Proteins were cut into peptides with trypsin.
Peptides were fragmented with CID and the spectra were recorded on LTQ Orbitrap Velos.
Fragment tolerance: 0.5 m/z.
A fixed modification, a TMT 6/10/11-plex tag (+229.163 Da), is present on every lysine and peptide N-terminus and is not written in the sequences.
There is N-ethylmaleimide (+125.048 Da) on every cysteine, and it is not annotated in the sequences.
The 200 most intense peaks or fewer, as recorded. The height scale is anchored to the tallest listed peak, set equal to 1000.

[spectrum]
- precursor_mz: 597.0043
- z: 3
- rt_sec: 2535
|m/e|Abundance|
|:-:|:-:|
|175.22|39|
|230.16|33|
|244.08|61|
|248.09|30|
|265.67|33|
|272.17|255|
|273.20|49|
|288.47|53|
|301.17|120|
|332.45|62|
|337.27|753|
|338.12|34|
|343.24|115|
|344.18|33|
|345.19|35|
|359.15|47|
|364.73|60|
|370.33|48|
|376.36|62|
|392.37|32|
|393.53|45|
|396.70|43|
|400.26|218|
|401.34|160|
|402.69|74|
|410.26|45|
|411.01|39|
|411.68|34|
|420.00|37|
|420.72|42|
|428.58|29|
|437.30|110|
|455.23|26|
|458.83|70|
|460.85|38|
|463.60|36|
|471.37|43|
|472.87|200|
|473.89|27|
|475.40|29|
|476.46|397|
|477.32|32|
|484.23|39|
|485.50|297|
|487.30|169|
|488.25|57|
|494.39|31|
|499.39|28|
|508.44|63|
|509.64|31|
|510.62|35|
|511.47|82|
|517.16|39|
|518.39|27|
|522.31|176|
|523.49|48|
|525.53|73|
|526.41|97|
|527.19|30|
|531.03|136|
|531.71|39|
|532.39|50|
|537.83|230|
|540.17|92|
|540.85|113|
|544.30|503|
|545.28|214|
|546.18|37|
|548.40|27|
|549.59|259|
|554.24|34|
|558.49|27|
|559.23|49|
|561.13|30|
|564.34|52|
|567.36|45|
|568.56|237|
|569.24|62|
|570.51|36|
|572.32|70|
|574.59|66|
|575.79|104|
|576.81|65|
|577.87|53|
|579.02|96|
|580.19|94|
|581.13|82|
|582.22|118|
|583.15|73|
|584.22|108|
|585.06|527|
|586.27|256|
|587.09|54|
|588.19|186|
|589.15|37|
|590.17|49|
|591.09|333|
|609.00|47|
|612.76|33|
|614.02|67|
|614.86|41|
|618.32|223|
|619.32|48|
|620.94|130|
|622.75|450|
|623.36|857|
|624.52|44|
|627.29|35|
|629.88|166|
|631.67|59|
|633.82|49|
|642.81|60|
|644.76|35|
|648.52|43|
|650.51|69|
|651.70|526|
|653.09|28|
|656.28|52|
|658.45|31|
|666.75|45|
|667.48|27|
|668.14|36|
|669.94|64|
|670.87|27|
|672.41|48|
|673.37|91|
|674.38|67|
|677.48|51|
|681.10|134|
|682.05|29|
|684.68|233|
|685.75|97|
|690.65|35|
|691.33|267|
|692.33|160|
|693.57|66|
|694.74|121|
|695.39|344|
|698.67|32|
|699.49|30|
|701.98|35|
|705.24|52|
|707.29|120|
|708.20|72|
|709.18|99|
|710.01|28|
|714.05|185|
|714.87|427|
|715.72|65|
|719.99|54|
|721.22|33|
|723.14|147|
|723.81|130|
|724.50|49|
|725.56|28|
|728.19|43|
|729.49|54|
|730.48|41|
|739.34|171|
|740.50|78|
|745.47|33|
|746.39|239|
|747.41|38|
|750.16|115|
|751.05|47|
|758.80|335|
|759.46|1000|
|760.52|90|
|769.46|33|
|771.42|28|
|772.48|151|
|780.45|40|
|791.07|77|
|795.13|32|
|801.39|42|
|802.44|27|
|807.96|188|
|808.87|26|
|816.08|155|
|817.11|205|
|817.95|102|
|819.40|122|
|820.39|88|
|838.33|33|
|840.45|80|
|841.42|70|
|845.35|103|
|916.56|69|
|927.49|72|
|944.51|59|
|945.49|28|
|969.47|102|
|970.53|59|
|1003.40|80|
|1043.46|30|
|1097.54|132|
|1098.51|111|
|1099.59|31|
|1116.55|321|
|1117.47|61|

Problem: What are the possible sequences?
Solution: {"TRADLSAVQSWVAR": "99%"}

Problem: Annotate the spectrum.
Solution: 337.27 b4++; 345.19 y3; 437.30 b6++; 472.87 b7++; 487.30 b2; 488.25 b2 isotope; 522.31 b8++; 591.09 prec-H2O+++; 618.32 y5; 619.32 y5 isotope; 629.88 b10++; 651.70 y12++; 673.37 b4; 714.05 b11-H2O++; 723.14 b11++; 746.39 y6; 747.41 y6 isotope; 772.48 b12++; 807.96 b13++; 845.35 y7; 944.51 b7; 945.49 b7 isotope; 1003.40 y9; 1116.55 y10; 1117.47 y10 isotope

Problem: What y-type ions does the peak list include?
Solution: y3, y5, y6, y7, y9, y10 and y12.

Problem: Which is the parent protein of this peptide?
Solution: Pentraxin-related protein PTX3 (Ptx3, P48759), residues 159 to 172.

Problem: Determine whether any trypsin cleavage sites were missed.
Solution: missed=1; after R2.